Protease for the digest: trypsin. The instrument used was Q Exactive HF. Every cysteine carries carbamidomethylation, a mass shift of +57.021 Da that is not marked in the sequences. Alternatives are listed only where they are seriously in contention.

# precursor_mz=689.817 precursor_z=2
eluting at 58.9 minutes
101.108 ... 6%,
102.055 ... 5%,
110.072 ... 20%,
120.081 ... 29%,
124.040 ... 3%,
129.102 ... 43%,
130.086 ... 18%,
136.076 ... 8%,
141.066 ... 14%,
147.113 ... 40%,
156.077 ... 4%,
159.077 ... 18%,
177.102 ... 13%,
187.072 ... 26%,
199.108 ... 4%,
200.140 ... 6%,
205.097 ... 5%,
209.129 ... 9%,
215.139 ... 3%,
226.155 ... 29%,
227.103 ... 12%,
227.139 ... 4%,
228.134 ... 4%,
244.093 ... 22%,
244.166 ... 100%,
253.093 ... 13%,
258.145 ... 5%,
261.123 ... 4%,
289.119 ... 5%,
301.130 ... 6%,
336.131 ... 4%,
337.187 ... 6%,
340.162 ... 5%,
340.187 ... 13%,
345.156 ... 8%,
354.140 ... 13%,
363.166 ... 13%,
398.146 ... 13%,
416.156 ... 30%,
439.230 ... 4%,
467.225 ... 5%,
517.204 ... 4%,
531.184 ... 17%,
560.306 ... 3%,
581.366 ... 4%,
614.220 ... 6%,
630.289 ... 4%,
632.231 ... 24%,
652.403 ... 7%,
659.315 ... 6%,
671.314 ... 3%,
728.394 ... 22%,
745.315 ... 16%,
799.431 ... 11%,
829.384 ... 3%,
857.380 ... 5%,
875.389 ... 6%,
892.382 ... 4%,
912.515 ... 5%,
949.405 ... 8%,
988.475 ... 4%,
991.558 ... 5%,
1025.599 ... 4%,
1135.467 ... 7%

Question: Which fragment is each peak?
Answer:
147.113 → y1+ +K
244.166 → y2+ +P
659.315 → y5+ +HYD
875.389 → y7+ +TD
988.475 → y8+ +L
187.072 → b2+ +GE
244.093 → b3+ +G
857.380 → b8+
1135.467 → b10+ +YD
129.102 → y1-H2O+
130.086 → y1-NH3+
227.139 → y2-NH3+
159.077 → a2+
829.384 → a8+
177.102 → int. GF-CO
205.097 → int. GF
215.139 → int. LT
253.093 → int. DH
301.130 → int. HY
336.131 → int. TDH-H2O
354.140 → int. TDH
416.156 → int. DHY
467.225 → int. LTDH
517.204 → int. TDHY
531.184 → int. DHYD
101.108 → K immonium
102.055 → E immonium
110.072 → H immonium
120.081 → F immonium
136.076 → Y immonium

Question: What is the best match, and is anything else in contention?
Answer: GEGFLTDHYDPK
How sure: 99%
Could also be: none
Likely also present: KPELLAPAGNLEK, 2+, precursor 690.40. Ions: b2+ 226.155, y5+ 560.306, b5+ 581.366, b6+ 652.403, y7+ 728.394, y8+ 799.431, y9+ 912.515, b10+ 991.558, y10+ 1025.599